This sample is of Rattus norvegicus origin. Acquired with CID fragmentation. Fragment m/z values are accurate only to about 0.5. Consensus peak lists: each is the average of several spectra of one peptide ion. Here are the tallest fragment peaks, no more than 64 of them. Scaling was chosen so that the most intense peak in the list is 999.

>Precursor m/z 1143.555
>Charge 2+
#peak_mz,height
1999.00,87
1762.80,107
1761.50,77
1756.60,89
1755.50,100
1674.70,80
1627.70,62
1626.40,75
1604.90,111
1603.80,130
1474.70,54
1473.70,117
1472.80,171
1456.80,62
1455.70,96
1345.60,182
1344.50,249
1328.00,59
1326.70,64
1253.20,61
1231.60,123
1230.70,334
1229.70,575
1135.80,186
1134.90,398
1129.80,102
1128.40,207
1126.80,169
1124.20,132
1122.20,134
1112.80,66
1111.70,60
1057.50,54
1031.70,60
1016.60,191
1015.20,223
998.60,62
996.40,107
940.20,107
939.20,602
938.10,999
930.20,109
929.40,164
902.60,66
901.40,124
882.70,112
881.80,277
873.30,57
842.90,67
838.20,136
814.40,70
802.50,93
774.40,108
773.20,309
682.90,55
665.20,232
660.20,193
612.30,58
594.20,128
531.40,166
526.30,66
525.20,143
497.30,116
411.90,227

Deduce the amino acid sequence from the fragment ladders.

For the precursor at m/z 1143.555 in charge state 2+, the neutral mass is 2285.095 Da.

For the y series, read from the C-terminus and start from water plus a proton (19.018):
y ion 531.40: +512.38 = a stretch that the mass alone does not identify
y ion 660.20: +128.80 = E
y ion 773.20: +113.00 = L/I
y ion 901.40: +128.20 = K/Q
y ion 1015.20: +113.80 = N
y ion 1128.40: +113.20 = L/I
y ion 1229.70: +101.30 = T
y ion 1344.50: +114.80 = D
y ion 1472.80: +128.30 = K/Q
y ion 1603.80: +131.00 = M
y ion 1674.70: +70.90 = A
Step from the final y ion to the whole peptide (MH+): 611.40 = a stretch that the mass alone does not identify

For the b series, read from the N-terminus and start from a proton (1.007):
b ion 411.90: +410.89 = a stretch that the mass alone does not identify
b ion 525.20: +113.30 = L/I
b ion 612.30: +87.10 = S
b ion 814.40: +202.10 = tentatively A + M, or C + V, or D + S, or T + T, order unknown
b ion 1057.50: +243.10 = tentatively D + K/Q, or E + N, or G + W, or R + S, order unknown
b ion 1755.50: +698.00 = a stretch that the mass alone does not identify
b ion 1999.00: +243.50 = tentatively D + K/Q, or E + N, or G + W, or R + S, order unknown
Remaining mass between the last b ion and MH+ - H2O: 269.09 = tentatively L/I + R, order unknown

Putting the steps together: [gap 410.89]LSAM(K/Q)DTLN(K/Q)LE[gap 243.50][gap 269.09]. This is not a full sequence. I and L are not distinguished.

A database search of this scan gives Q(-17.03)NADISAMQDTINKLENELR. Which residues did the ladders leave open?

410.89 Da is Q(-17.03)NAD, whose residues add up to 411.139.
243.50 Da is NE, whose residues add up to 243.086.
269.09 Da is LR, whose residues add up to 269.185.
Total: 2285.096 Da calculated, 2285.095 Da from the precursor.

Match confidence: 99%
Assigned peaks: 938.10 y(16)(2+), 1229.70 y(10), 1134.90 precursor-18(2+), 1230.70 y(10) isotope, 773.20 y(6), 881.80 y(15)(2+), 1344.50 y(11), 665.20 b(7)-18, 411.90 b(4), 1015.20 y(8), 1128.40 y(9), 660.20 y(5), 1345.60 y(11) isotope, 1472.80 y(12), 531.40 y(4), 525.20 b(5), 838.20 y(14)(2+), 1603.80 y(13), 594.20 b(6)-18, 901.40 y(7), 1473.70 y(12) isotope, 497.30 a(5), 1604.90 y(13) isotope, 1755.50 b(16), 1455.70 y(12)-17, 802.50 y(13)(2+), 1756.60 b(16) isotope, 1999.00 b(18), 1674.70 y(14), 814.40 b(8), 902.60 y(7) isotope, 526.30 b(5) isotope, 1326.70 y(11)-18, 998.60 y(8)-17, 1456.80 y(12)-17 isotope, 612.30 b(6), 1057.50 b(10)